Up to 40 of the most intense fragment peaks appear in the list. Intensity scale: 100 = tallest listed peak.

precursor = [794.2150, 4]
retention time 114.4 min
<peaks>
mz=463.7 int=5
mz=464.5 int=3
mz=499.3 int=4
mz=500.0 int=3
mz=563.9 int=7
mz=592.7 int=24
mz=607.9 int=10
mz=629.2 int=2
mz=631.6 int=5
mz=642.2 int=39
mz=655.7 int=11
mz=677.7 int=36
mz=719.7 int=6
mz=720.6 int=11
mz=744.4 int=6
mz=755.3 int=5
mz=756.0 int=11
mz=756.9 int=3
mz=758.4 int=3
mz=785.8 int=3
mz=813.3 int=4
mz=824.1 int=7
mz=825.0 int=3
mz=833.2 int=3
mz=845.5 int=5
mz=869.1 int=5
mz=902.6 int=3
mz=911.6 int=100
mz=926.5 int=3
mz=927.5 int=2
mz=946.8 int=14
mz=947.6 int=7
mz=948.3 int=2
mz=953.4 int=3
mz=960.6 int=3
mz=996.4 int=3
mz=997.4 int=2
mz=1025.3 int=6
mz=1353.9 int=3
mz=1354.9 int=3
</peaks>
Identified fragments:
592.7: b10^2
607.9: y13^3
642.2: b11^2
655.7: y8^2
677.7: b12^2
824.1: b15-H2O^2
833.2: b15^2
926.5: b7
946.8: y14^2
996.4: y15^2
1353.9: b12
1354.9: b12 13C
Peptide: (tmt)-EGAQVVIAEGVAPTLAEPVDAPK(tmt)PK(tmt)
Confidence: probable
Other possibilities: n/a
Molecular formula: C135[13C]12H244N31[15N]3O42; Calculated mass: 3172.8316 Da; Bond coverage: 6 of 24; Protein: Battenin (PAPYR_4760, A0ABQ8ULC4); Protein's organism: Paratrimastix pyriformis; Measured neutral mass: 3172.831 Da

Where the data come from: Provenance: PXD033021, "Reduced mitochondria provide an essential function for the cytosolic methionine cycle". Source species: Paratrimastix pyriformis. Conditions of this sample: material: cells; tmt channels: differential centrifugation subcellular fractions (LOPIT). The peptides come from proteins digested with trypsin. Acquisition: CID on Orbitrap Fusion. Fragment masses are of low resolution, good to about 0.5 m/z.